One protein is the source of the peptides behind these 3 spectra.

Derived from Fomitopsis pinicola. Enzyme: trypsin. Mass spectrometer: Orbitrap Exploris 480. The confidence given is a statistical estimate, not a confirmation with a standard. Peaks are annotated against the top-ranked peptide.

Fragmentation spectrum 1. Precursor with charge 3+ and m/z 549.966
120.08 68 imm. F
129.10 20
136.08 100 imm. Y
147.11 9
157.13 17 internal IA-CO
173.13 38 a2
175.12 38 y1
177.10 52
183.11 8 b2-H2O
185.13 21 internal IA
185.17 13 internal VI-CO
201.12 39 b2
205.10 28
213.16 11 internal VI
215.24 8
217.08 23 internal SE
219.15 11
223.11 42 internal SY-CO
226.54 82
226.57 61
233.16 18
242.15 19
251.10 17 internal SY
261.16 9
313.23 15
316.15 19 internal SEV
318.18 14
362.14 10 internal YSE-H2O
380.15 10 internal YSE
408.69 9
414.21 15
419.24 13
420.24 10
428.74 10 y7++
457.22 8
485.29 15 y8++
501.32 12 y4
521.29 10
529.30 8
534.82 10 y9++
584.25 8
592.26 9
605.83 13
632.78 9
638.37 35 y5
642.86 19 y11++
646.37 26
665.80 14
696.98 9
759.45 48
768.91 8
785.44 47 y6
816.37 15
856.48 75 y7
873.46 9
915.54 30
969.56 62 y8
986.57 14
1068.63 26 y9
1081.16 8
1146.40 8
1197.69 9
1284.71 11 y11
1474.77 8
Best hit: ISYSEVIAFHNIVR
Conf.: 0.99
Could also be: n/a

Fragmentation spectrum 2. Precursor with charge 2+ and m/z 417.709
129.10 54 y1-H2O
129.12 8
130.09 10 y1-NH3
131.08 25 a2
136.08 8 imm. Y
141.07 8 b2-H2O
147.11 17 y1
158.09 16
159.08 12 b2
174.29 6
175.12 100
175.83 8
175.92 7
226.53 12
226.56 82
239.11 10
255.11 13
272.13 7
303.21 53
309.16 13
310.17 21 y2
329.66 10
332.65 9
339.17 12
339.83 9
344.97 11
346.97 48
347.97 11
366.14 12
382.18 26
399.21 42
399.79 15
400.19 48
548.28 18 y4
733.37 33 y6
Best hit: TGQTHYK
Conf.: 0.95
Could also be: n/a

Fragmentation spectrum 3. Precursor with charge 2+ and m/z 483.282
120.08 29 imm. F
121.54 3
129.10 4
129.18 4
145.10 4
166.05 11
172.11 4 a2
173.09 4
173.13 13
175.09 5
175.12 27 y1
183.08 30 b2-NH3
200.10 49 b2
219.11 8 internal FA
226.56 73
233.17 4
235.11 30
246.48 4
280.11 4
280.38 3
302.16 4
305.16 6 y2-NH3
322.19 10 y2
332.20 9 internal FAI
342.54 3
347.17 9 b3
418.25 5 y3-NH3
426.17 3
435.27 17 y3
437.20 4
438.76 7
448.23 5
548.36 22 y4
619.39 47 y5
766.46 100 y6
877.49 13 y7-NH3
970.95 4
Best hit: AQFAILFR
Conf.: 0.99
Could also be: n/a

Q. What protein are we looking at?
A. Mitochondrial aspartate-glutamate transporter AGC1 (FOMPIDRAFT_1022455, S8FQH4, Fomitopsis schrenkii).

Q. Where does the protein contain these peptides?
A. AQFAILFR (89-96), ISYSEVIAFHNIVR (250-263), TGQTHYK (585-591).

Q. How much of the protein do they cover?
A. covered=29; length=684 residues; coverage=4%